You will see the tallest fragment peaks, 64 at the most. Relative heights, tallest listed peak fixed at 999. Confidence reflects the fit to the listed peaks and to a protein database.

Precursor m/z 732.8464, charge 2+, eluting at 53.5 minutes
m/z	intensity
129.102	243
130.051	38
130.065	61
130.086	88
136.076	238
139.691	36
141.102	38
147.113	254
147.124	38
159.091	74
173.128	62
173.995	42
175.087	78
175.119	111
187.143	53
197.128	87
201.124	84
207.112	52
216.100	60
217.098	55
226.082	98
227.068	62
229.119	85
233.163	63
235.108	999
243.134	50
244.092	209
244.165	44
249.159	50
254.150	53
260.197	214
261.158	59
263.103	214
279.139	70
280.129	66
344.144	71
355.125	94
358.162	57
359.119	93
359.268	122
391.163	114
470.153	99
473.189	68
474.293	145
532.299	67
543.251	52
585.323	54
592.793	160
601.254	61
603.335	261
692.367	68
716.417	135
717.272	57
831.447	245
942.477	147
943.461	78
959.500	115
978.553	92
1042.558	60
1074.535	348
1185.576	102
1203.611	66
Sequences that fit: {"DFQDQDIEDVLK": "99%"}
Mods: none
Mass error: +0.2 ppm
Observed mass: 1463.678 Da
Order taken from the database: D1-F2
Peak annotations:
* 235.11 = a2
* 1074.54 = y9
* 603.34 = y5
* 147.11 = y1
* 831.45 = y7
* 129.10 = y1-H2O
* 263.10 = b2
* 260.20 = y2
* 244.09 = internal QD
* 592.79 = y10-H2O 2+
* 942.48 = y8-NH3
* 474.29 = y4
* 716.42 = y6
* 359.27 = y3
* 959.50 = y8
* 391.16 = b3
* 1185.58 = y10-NH3
* 359.12 = internal DQD
* 130.09 = y1-NH3
* 229.12 = internal DI
* 201.12 = internal DI-CO
* 344.14 = internal EDV
* 473.19 = internal DIED
* 216.10 = internal QD-CO
* 358.16 = internal DIE
* 585.32 = y5-H2O
* 243.13 = internal IE

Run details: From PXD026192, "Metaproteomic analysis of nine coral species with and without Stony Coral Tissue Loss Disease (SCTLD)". Digestion was done with trypsin. Spectra from Orbitrap Fusion Lumos.